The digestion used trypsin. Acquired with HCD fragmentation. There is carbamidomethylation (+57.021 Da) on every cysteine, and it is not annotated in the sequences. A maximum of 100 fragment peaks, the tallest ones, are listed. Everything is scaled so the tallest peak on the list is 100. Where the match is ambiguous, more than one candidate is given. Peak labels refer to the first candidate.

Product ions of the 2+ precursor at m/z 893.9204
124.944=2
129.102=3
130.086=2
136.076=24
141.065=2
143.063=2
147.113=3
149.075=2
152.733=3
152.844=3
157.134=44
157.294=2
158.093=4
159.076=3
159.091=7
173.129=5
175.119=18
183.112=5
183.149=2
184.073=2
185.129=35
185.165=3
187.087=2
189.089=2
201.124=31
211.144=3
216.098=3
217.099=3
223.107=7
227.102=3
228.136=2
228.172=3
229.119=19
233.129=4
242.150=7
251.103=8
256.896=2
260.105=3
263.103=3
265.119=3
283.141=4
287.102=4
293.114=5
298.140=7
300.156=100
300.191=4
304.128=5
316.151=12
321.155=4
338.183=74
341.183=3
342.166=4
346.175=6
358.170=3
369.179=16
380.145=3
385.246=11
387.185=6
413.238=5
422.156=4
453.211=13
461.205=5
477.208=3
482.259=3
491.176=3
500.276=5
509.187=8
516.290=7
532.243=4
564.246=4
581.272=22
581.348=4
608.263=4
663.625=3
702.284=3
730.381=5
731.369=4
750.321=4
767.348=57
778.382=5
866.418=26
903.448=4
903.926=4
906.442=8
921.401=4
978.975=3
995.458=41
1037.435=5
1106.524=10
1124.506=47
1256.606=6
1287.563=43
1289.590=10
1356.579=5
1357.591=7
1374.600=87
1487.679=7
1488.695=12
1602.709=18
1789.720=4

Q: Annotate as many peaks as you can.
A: 175.119 is y1+ +R, 338.183 is y2+ +Y, 453.211 is y3+ +D, 581.272 is y4+ +Q, 767.348 is y5+ +W, 866.418 is y6+ +V, 995.458 is y7+ +E, 1124.506 is y8+ +E, 1287.563 is y9+ +Y, 1374.600 is y10+ +S, 1487.679 is y11+ +I, 1602.709 is y12+ +D, 185.129 is b2+ +AL, 300.156 is b3+ +D, 413.238 is b4+ +I, 500.276 is b5+ +S, 158.093 is y1-NH3+, 321.155 is y2-NH3+, 564.246 is y4-NH3+, 750.321 is y5-NH3+, 1356.579 is y10-H2O+, 482.259 is b5-H2O+, 157.134 is a2+, 385.246 is a4+, 173.129 is internal-IS-CO, 183.112 is internal-IS-H2O, 201.124 is internal-IS, 223.107 is internal-SY-CO, 229.119 is internal-LD, 251.103 is internal-SY, 265.119 is internal-YE-CO, 293.114 is internal-YE, 298.140 is internal-DIS-H2O, 316.151 is internal-DIS, 380.145 is internal-SYE, 422.156 is internal-YEE, 509.187 is internal-SYEE, 136.076 is Y immonium, 159.091 is W immonium, 1357.591 is y10-H2O+ M+1, 1488.695 is y11+ M+1

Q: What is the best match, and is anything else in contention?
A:
1. ALDISYEEVWQDYR (confidence 99%)

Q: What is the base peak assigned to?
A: m/z 300.156 represents b3+, namely the first 3 residues (ALD), charge 1+.

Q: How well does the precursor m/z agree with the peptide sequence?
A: Expected m/z 893.9178; deviation +2.9 ppm.

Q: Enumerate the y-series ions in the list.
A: y1, y2, y3, y4, y5, y6, y7, y8, y9, y10, y11 and y12.